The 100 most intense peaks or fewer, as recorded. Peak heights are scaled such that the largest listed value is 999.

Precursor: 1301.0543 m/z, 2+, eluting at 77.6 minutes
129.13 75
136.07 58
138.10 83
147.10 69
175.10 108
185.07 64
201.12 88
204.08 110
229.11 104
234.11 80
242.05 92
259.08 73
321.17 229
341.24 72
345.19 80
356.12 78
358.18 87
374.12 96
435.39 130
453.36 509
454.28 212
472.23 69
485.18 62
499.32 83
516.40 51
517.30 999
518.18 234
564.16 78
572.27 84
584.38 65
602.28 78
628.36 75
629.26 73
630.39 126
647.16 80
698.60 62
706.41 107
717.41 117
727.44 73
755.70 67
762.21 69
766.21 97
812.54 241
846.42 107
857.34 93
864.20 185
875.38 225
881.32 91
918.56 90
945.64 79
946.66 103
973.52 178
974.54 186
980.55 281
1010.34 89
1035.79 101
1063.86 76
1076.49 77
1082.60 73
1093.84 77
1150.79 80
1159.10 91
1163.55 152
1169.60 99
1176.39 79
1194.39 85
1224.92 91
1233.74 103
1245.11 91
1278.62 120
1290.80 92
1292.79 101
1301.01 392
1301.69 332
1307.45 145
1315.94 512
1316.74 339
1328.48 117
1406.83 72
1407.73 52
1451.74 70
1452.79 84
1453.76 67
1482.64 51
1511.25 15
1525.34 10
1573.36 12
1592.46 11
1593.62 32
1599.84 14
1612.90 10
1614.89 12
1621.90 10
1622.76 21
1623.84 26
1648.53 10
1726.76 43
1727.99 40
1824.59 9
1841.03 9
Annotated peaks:
y1-H2O 129.13
y1 147.10
a2 201.12
b2 229.11
y2 234.11
y3 321.17
b3 358.18
y5-H2O 499.32
y5 517.30
y5 13C 518.18
b5 602.28
y6 630.39
y7 717.41
y8 846.42
b8-H2O 857.34
y16^2+ 864.20
b8 875.38
y10 1076.49
y11 1163.55
b11 1176.39
y12 1278.62
y14 1482.64
b15-H2O 1622.76
b15-H2O 13C 1623.84
y16 1726.76
Best candidate: VEEEDTGDPFGFDSDDESLPVSSK
Match probability: 0.99
Mods: none
Molecular formula: C110H161N25O48
Monoisotopic mass: 2600.0926 Da
Backbone bonds with an ion: 16 of 23
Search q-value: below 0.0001
Protein's organism: Mus musculus
Neutral mass: 2600.094 Da

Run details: The sample was prepared from Mus musculus. Sample details: strain: TX1072 female embryonic stem cell line or derived clone; material: embryonic stem cell nuclear extract; extract: anti-FLAG immunoprecipitation, on-bead digest. Digested with trypsin. MS instrument: Orbitrap Fusion | fragmentation: HCD. Fragment m/z values are accurate only to about 0.5.